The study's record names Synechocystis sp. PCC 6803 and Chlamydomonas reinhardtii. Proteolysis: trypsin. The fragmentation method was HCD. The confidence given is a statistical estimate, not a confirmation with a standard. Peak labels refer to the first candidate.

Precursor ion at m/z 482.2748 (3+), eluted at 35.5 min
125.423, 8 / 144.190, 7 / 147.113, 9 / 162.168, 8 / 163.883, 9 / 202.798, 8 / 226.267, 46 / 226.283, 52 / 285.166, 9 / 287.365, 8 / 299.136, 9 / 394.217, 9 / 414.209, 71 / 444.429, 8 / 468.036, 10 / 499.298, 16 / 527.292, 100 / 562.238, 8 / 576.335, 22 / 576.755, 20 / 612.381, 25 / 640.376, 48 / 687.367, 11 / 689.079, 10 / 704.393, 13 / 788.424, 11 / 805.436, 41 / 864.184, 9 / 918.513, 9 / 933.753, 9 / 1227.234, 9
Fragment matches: 147.113 is y1+, 576.335 is y5+, 704.393 is y6+, 805.436 is y7+, 918.513 is y8+, 285.166 is b2+, 414.209 is b3+, 527.292 is b4+, 640.376 is b5+, 687.367 is y6-NH3+, 394.217 is y7-H2O++, 499.298 is a4+, 612.381 is a5+
ID: RQELITQSQTLK
Est. probability: 99%
Mods: none
Calculated mass: 1443.8045 Da
Error: -1.4 ppm
Share of listed intensity explained: 61%
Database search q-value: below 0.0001
Order not fixed by the main ion series: R1-Q2, S8-L11